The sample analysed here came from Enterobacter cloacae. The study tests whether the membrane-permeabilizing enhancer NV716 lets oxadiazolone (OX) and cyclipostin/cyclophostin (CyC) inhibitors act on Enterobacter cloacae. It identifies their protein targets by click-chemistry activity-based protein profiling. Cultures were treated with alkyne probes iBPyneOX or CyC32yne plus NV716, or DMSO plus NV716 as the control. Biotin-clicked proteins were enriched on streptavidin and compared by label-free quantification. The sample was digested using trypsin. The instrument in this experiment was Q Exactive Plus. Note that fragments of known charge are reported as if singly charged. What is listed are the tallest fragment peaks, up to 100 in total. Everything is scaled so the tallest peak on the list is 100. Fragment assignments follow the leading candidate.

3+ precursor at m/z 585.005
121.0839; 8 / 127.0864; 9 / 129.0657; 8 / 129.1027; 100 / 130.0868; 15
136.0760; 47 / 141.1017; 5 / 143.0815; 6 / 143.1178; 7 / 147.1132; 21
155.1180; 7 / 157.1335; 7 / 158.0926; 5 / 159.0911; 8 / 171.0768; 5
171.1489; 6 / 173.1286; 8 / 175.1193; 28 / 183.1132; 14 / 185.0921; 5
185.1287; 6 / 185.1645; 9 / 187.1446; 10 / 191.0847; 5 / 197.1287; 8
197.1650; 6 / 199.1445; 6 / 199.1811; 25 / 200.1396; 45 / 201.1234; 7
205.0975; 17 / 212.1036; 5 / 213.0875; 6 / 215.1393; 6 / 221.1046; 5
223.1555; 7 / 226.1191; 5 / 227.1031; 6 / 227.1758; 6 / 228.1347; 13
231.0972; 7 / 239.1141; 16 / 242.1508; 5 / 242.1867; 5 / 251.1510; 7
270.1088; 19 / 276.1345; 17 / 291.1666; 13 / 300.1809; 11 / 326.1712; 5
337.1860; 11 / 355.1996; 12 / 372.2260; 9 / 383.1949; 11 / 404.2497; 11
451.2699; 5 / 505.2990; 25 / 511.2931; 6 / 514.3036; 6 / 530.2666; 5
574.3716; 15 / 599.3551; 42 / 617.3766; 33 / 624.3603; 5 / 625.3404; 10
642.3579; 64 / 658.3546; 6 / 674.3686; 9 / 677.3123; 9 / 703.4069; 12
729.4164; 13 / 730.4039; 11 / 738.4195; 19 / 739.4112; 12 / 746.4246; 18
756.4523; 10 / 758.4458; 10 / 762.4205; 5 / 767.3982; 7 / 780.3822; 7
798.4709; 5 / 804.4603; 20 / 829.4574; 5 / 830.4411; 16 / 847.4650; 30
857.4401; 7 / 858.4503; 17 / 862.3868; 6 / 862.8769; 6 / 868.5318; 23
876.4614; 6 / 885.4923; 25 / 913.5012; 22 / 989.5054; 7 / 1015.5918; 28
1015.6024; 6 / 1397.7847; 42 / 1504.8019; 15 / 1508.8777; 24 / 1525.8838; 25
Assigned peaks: y1-H2O 129.10, y6 642.36, a2 200.14, y13 1397.78, y9 1015.59, y5 505.30, y14 1525.88, b8 885.49, y8 868.53, y1 147.11, b7 738.42, int(PDG) 270.11, y1-NH3 130.09, b2 228.13, y3 291.17, y4 404.25, int(PDGI) 383.19, b6 625.34
Top candidate: NLKPDGIFLLHTIGSK, probability 0.99
Modified residues: none; Elemental formula: C81H133N21O22; Calculated monoisotopic mass: 1751.9934 Da; Share of listed intensity explained: 37%; Bonds covered: 10 of 15; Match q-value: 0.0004; Neutral mass: 1751.993 Da